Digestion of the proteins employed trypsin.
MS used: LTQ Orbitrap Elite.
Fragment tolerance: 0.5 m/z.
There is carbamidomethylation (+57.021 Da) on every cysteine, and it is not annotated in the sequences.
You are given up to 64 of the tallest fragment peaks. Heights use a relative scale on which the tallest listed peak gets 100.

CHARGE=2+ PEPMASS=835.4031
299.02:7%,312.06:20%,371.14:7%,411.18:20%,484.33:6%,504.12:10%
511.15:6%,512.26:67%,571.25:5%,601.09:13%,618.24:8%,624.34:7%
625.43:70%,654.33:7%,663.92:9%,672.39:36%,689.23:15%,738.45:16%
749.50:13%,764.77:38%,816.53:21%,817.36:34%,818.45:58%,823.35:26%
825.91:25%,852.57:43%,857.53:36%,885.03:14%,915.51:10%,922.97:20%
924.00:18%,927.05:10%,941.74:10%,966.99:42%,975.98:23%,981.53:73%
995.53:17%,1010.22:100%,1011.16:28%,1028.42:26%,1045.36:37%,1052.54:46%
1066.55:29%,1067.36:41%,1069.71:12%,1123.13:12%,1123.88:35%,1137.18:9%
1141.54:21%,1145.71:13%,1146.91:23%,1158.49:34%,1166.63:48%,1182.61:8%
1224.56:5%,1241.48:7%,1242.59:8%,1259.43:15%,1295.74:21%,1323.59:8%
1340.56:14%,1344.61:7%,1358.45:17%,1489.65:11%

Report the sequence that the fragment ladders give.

The precursor appears at m/z 835.4031 with charge 2+; its neutral mass is 1668.792 Da.

y series, read from the C-terminus, starting from water plus a proton (19.018):
y2 312.06: +293.04 = a gap that fits H + R (order open)
y3 411.18: +99.12 = V
y4 512.26: +101.08 = T
y5 625.43: +113.17 = L/I
y6 738.45: +113.02 = L/I
y7 852.57: +114.12 = N
y8 981.53: +128.96 = E
y9 1052.54: +71.01 = A
y10 1166.63: +114.09 = N
y11 1295.74: +129.11 = E
The whole peptide (MH+) lies 374.06 above the last y ion, matching an unassigned stretch

From a start of one proton (1.007), the b ions read from the N-terminal end:
b ion 504.12: +503.11 = an unassigned stretch
b ion 618.24: +114.12 = N
b ion 689.23: +70.99 = A
b ion 1045.36: +356.13 = an unassigned stretch
b ion 1158.49: +113.13 = L/I
b ion 1259.43: +100.94 = T
b ion 1489.65: +230.22 = a gap that fits D + D, or E + T, or M + V (order open)
From the last b ion up to MH+ less water: 162.14 = an unassigned stretch

Between the cleavages of b 1489.65 and y 312.06, by the precursor mass: 130.90 = M

That gives (374.06 Da)ENAENLLTVM(162.14 Da); these steps do not settle the rest. Read L as L or I.

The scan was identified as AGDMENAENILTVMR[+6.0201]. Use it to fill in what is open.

Gap 374.06 -> AGDM (374.126)
Gap 162.14 -> R[+6.0201] (162.121)
Peptide mass: 1668.791 Da (calculated).

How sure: confident
Assigned peaks:
* 981.53 = y8
* 625.43 = y5
* 512.26 = y4
* 1166.63 = y10
* 1052.54 = y9
* 852.57 = y7
* 1045.36 = b10
* 1158.49 = b11
* 1028.42 = b10-NH3
* 1295.74 = y11
* 1141.54 = b11-NH3
* 411.18 = y3
* 312.06 = y2
* 738.45 = y6
* 1259.43 = b12
* 689.23 = b7
* 1340.56 = b13-H2O
* 601.09 = b6-NH3
* 1489.65 = b14
* 504.12 = b5
* 1242.59 = b12-NH3
* 618.24 = b6
* 1241.48 = b12-H2O